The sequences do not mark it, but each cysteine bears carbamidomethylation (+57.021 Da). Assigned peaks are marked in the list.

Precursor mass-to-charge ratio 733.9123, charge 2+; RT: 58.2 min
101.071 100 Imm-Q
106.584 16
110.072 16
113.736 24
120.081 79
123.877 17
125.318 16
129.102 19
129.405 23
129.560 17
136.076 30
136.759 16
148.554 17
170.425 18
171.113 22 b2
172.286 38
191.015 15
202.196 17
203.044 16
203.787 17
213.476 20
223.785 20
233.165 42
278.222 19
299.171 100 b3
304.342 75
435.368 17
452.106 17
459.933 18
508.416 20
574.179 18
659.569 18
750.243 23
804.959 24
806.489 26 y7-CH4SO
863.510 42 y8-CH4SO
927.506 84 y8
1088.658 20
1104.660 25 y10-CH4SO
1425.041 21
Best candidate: AVQLQGPIM(ox)PIQR, probable
Formula: C64H111N19O18S | Theoretical neutral mass: 1465.8075 Da | Error: +1.7 ppm | Backbone bonds with an ion: 3 of 12 | Stretches of unproven order: A1-V2, L4-Q5, G6-R13

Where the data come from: For digestion, trypsin was used. Instrument for these spectra: Q Exactive.